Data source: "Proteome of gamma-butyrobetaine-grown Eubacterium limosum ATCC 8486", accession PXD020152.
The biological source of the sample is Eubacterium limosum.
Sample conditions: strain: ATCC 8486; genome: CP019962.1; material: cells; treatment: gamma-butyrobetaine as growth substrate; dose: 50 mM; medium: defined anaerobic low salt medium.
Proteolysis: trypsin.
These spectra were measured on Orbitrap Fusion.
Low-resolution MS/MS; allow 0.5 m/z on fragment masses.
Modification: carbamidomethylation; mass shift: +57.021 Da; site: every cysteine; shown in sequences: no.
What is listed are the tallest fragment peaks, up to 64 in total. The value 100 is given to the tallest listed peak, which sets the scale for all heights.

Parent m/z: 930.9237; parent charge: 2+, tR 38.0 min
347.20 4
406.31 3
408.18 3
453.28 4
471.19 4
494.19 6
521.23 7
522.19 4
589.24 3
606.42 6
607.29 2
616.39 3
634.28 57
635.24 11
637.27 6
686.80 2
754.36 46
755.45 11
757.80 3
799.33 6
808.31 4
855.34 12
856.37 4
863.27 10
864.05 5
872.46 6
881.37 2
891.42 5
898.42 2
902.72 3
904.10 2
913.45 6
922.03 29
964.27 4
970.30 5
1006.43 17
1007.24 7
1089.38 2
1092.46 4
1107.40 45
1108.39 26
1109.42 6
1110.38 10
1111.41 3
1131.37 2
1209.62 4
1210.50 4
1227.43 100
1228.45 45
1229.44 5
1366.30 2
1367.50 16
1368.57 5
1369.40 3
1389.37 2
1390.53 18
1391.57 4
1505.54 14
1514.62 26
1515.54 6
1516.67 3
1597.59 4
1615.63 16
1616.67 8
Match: ELLDYPCDTPYFTQV
Certainty: 99%
Mods: only the fixed ones
Monoisotopic mass: 1859.8288 Da
Matched intensity: 81%
Ions assigned: 1227.43 is y10 | 634.28 is b5 | 754.36 is y6 | 1107.40 is b9 | 1228.45 is y10 M+1 | 922.03 is prec-H2O++ | 1514.62 is b12 | 1108.39 is b9 M+1 | 1390.53 is y11 | 1006.43 is b8 | 1615.63 is b13 | 1367.50 is b11 | 1505.54 is y12 | 855.34 is y7 | 755.45 is y6 M+1 | 635.24 is b5 M+1 | 863.27 is a7 | 1616.67 is b13 M+1 | 1007.24 is b8 M+1 | 494.19 is y4 | 1515.54 is b12 M+1 | 891.42 is b7 | 970.30 is y8 | 1368.57 is b11 M+1 | 856.37 is y7 M+1 | 471.19 is b4 | 1597.59 is b13-H2O | 1391.57 is y11 M+1 | 453.28 is b4-H2O | 347.20 is y3 | 1089.38 is b9-H2O